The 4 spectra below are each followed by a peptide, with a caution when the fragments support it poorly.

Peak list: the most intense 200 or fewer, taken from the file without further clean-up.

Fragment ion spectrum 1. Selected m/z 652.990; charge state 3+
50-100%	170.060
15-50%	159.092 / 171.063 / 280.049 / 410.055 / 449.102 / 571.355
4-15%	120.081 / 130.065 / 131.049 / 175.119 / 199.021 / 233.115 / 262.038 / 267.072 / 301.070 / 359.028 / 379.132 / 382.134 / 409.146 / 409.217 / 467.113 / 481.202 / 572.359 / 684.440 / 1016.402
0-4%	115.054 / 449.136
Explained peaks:
  175.119 y1
  571.355 y5
  684.440 y6
  382.134 b3
  481.202 b4
  1016.402 b8
  120.081 immonium F
  159.092 immonium W
  572.359 y5 M+1
Candidate: EDHVWFSDWAIPSVIR
ID confidence: 0.90
Other contenders: none
Formula: C92H129N23O25
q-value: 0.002

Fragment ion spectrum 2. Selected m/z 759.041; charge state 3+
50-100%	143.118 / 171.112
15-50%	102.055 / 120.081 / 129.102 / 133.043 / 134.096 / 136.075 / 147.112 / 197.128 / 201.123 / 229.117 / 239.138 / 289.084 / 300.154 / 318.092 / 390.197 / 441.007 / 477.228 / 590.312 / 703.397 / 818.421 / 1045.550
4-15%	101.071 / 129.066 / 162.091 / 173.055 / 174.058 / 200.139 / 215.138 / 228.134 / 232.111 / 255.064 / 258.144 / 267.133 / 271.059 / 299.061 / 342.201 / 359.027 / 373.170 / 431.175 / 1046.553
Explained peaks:
  147.112 y1
  390.197 y3
  477.228 y4
  590.312 y5
  703.397 y6
  818.421 y7
  1045.550 y9
  171.112 b2
  300.154 b3
  129.102 y1-H2O
  258.144 y2-H2O
  373.170 y3-NH3
  143.118 a2
  200.139 NI-CO internal
  201.123 LS internal
  228.134 NI internal
  229.117 DL internal
  318.092 SDD internal
  342.201 IDL internal
  431.175 LSDD internal
  101.071 immonium Q
  102.055 immonium E
  133.043 immonium C(cam)
  1046.553 y9 M+1
Candidate: GLELSDDLQC(+57.02)VNIDLLSNEK
ID confidence: 0.90
Other contenders: none
Formula: C95H159N25O37S
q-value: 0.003

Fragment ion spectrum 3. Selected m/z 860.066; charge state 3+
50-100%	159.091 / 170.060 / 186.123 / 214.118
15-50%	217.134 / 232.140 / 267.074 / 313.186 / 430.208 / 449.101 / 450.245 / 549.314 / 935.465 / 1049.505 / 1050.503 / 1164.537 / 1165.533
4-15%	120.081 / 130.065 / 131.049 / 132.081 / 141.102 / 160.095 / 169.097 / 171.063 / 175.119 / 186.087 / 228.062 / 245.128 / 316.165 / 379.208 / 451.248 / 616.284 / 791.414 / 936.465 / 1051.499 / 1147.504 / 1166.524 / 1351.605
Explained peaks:
  175.119 y1
  232.140 y2
  379.208 y3
  450.245 y4
  549.314 y5
  791.414 y7
  935.465 y9
  1050.503 y10
  1351.605 y12
  214.118 b2
  313.186 b3
  1147.504 y11-H2O
  186.123 a2
  186.087 GQ internal
  217.134 PF-CO internal
  245.128 PF internal
  316.165 PFA internal
  430.208 GQPF internal
  616.284 PFANW internal
  120.081 immonium F
  159.091 immonium W
  160.095 immonium W M+1
  451.248 y4 M+1
  936.465 y9 M+1
  1051.499 y10 M+1
Candidate: NVVNGQPFANWWDN(+0.98)GSNQVAFGR
ID confidence: 0.60
Other contenders: NVVN(+0.98)GQPFANWWDNGSNQVAFGR [0.20]; NVVNGQPFAN(+0.98)WWDNGSNQVAFGR [0.05]
The peaks do not settle the modification site.

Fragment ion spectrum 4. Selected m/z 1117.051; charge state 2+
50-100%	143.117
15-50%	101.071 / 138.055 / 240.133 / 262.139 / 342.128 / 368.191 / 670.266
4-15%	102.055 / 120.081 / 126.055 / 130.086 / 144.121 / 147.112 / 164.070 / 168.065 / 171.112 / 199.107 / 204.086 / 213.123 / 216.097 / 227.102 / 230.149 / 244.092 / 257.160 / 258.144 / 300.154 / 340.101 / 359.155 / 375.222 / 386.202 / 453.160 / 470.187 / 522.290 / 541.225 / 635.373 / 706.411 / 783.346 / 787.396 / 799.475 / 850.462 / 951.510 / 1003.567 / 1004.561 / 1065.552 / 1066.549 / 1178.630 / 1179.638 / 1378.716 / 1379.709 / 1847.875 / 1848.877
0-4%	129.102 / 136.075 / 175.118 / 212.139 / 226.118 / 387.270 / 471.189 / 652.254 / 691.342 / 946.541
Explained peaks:
  147.112 y1
  262.139 y2
  375.222 y3
  522.290 y4
  635.373 y5
  706.411 y6
  850.462 y8
  951.510 y9
  1065.552 y10
  1178.630 y11
  1378.716 y13
  171.112 b1
  258.144 b2
  386.202 b3
  129.102 y1-H2O
  130.086 y1-NH3
  240.133 b2-H2O
  368.191 b3-H2O
  143.117 a1
  230.149 a2
  199.107 PE-CO internal
  216.097 SQ internal
  226.118 QP internal
  227.102 PE internal
  244.092 DQ internal
  342.128 PED internal
  470.187 QPED internal
  541.225 PEDQA internal
  670.266 PEDQAE internal
  101.071 immonium Q
  102.055 immonium E
  120.081 immonium F
  144.121 a1 M+1
  471.189 QPED internal M+1
  1066.549 y10 M+1
  1179.638 y11 M+1
  1379.709 y13 M+1
Candidate: (+57.02)-LSQPEDQAEINTGSALFIDK
ID confidence: 0.90
Other contenders: none
Formula: C96H153N25O36
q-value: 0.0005

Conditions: The sample comes from Rattus norvegicus. The study defines the protein composition of scent marks deposited by female rats and compares it with voided urine and clitoral gland extracts to identify the tissue origin of scent proteins. Samples come from Brown Norway and Wistar Han laboratory females and from wild-caught females, and were analysed by label-free quantitative proteomics. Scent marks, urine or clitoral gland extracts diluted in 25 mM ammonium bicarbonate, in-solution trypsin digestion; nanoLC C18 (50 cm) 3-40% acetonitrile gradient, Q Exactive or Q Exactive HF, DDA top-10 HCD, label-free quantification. For digestion, trypsin was used.